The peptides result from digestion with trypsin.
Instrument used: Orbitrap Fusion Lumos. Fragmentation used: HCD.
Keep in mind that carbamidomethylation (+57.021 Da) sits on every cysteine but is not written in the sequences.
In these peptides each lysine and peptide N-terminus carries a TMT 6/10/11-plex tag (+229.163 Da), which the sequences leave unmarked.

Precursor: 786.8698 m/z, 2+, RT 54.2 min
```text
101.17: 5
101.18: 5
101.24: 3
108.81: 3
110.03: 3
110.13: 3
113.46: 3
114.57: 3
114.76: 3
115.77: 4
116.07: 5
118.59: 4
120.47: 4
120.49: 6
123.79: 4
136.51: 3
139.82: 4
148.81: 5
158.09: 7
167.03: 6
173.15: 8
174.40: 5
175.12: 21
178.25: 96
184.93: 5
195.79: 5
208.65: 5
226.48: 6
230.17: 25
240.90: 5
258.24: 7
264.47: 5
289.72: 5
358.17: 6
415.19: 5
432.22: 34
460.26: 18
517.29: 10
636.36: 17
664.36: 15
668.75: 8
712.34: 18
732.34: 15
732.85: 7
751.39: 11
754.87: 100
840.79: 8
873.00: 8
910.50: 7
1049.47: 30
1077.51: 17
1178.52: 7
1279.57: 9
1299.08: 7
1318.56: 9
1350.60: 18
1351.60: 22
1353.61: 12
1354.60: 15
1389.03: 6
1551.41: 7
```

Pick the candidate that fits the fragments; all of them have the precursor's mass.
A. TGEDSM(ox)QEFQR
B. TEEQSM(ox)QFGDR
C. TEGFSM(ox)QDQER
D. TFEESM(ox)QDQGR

Option C: TEGFSM(ox)QDQER.

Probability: 99%
Assignments:
754.87  precursor-CH4SO^2
432.22  y3
1049.47  y9-CH4SO
230.17  whole tag
175.12  y1
460.26  b2
636.36  a4
1077.51  b8-CH4SO
664.36  b4
751.39  b5
517.29  b3
158.09  y1-NH3
1178.52  y10-CH4SO
415.19  y3-NH3